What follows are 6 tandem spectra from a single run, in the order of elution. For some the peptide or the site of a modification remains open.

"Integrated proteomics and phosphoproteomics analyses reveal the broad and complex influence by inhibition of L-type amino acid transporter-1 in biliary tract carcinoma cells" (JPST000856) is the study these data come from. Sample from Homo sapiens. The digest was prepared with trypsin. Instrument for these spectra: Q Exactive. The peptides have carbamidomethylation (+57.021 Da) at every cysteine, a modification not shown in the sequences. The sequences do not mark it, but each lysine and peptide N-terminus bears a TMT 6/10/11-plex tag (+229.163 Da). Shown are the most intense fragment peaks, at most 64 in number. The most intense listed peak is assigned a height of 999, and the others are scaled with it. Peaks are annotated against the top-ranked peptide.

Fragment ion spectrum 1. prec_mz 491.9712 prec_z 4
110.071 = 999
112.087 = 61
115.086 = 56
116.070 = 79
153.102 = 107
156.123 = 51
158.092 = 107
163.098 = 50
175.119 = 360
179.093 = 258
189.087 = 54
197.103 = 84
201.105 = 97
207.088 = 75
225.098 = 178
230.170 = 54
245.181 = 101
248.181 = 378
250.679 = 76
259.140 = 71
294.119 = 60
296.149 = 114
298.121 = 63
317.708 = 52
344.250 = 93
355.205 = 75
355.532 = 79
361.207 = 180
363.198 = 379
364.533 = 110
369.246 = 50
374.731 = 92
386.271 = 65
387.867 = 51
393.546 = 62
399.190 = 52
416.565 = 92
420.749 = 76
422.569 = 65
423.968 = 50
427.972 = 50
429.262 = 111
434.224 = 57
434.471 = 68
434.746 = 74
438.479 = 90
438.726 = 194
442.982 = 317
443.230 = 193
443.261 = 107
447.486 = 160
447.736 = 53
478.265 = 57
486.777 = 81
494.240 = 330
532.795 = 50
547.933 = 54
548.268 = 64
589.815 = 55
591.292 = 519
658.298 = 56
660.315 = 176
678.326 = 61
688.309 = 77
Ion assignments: 175.119: y1 | 363.198: y3 | 494.240: y4 | 591.292: y5 | 296.149: y5 2+ | 386.271: b1 | 158.092: y1-NH3 | 259.140: y2-NH3 | 660.315: y6-H3PO4 | 399.190: y7-H3PO4 2+ | 374.731: b4-H3PO4 2+ | 443.261: b5-H3PO4 2+ | 486.777: b6-H3PO4 2+ | 189.087: ST internal | 197.103: HS-CO internal | 207.088: HS-H2O internal | 225.098: HS internal | 110.071: H immonium | 112.087: R-NH3 immonium | 230.170: whole tag
First choice: RRHS(ph)HSHS(ph)PMSTR
Chance of being right: 0.95

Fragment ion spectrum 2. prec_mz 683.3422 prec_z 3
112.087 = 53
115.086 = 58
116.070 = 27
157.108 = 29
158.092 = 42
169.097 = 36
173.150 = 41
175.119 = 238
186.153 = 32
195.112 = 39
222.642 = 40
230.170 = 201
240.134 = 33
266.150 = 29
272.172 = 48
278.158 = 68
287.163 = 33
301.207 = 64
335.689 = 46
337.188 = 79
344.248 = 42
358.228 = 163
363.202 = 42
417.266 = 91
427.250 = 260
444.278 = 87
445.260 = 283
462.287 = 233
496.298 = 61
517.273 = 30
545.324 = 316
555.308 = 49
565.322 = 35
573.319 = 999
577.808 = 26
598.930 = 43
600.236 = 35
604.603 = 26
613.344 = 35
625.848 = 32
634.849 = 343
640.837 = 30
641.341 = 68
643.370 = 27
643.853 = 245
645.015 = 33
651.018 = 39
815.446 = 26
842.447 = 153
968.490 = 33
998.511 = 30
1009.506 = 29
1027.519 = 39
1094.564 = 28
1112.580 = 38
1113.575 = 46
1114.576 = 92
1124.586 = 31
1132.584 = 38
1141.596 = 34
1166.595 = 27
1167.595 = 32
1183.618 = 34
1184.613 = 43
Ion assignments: none made
First choice: unassigned

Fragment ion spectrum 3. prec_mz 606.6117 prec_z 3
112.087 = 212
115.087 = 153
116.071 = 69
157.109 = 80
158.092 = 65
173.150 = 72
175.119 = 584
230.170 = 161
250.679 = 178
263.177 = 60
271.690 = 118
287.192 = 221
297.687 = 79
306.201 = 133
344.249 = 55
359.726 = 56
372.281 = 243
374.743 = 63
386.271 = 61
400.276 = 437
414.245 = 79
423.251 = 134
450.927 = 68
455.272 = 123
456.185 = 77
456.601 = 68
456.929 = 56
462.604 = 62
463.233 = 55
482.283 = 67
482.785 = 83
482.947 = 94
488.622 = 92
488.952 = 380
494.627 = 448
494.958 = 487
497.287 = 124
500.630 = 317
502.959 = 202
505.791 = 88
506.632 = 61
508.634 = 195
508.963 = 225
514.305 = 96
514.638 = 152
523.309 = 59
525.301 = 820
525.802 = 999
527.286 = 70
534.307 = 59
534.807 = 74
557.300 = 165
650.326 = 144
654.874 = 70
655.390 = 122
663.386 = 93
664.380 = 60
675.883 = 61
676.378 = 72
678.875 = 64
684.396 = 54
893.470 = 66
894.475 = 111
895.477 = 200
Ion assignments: none made
First choice: no confident match

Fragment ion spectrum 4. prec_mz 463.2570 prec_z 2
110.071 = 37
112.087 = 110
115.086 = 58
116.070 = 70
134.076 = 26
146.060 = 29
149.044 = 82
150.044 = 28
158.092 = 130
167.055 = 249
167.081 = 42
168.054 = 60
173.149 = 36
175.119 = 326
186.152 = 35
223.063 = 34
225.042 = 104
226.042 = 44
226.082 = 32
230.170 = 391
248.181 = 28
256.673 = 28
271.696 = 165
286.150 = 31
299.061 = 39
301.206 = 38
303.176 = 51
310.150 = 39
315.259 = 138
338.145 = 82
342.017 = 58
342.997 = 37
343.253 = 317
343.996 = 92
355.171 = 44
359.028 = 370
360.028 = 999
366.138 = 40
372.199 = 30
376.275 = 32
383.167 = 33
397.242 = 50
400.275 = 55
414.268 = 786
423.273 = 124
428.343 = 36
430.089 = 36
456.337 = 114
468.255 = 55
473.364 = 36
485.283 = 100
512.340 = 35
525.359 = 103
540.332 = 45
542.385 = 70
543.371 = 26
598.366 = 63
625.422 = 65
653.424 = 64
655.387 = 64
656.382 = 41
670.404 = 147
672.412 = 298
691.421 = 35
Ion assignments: none made
First choice: no reliable match

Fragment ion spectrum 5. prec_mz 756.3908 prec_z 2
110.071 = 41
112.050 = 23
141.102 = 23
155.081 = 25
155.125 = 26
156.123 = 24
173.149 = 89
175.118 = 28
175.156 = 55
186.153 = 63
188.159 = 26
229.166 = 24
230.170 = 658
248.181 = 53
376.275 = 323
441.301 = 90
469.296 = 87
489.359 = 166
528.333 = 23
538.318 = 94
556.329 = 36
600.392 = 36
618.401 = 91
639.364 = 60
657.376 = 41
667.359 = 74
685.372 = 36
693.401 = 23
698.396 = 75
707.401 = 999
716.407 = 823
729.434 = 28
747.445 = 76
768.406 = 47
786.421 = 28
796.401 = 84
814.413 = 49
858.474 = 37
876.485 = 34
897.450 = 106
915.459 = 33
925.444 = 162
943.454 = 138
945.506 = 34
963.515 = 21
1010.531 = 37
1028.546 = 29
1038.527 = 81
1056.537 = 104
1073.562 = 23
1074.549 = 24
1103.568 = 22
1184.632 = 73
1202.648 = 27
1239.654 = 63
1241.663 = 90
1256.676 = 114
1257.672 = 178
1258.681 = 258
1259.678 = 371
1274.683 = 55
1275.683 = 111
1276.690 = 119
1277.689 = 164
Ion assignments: none made
First choice: unknown

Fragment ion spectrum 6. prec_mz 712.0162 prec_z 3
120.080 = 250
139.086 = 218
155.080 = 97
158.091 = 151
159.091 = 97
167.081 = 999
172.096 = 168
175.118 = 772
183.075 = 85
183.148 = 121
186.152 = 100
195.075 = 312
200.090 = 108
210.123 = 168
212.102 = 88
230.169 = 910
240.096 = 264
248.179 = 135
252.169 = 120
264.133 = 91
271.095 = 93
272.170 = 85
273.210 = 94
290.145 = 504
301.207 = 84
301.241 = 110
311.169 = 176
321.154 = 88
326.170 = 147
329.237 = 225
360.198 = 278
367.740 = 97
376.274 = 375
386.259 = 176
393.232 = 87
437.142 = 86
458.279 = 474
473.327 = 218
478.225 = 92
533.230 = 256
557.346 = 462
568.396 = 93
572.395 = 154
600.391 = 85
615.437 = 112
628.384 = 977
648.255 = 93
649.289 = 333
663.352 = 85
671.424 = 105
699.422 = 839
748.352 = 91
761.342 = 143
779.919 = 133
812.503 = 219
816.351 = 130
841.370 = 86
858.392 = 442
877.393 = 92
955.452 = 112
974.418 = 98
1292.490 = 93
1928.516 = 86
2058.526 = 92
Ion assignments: none made
First choice: no confident match